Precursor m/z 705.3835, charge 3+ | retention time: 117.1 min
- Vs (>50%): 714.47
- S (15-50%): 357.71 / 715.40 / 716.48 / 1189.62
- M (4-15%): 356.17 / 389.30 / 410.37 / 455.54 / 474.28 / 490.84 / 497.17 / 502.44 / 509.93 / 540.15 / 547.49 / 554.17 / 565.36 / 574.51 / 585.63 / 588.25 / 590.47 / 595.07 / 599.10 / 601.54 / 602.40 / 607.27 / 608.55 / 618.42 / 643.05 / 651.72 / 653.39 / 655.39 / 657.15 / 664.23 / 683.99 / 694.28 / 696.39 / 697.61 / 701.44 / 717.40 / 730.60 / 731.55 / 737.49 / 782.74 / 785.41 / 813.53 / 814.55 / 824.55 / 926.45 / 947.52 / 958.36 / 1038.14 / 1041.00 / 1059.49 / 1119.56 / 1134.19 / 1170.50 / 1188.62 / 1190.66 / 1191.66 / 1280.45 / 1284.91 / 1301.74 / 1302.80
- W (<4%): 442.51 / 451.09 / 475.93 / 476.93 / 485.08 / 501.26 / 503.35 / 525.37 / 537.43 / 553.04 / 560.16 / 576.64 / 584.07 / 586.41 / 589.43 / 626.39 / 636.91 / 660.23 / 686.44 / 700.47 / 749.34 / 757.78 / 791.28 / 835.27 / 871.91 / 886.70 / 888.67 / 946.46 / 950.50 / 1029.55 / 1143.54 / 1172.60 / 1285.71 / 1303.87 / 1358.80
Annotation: {"714.47": "y6", "357.71": "y6^2", "813.53": "y7 +V", "502.44": "b5", "601.54": "b6 +V", "730.60": "b7 +E", "888.67": "b9 +GT", "1188.62": "b12 +EGN", "1301.74": "b13 +L", "715.40": "y6 M+1"}
Suggested sequence: LAGIFVEGTEGNLVPEEVIK
Confidence: fairly confident
PTMs: none | Calculated monoisotopic mass: 2113.1307 Da | Precursor error: -1.0 ppm | Backbone bonds with an ion: 7 of 19 | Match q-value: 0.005 | Protein: Bromodomain adjacent to zinc finger domain protein 2A (BAZ2A, Q9UIF9) | Observed mass: 2113.129 Da | Specificity: one end was not made by the enzyme | Stretches of unproven order: L1-F5, G8-T9, E10-N12, P15-K20

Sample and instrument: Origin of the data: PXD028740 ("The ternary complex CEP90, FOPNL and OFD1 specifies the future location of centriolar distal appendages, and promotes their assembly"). The sample was prepared from Homo sapiens. Recorded for this sample: strain: HEK293 Flp-In T-REx; material: centrosome-nucleus complexes; extract: streptavidin pull-down (BioID). Protease used: trypsin. Mass spectrometer: Orbitrap Fusion. Fragmentation method: CID. Fragment m/z values are accurate only to about 0.5.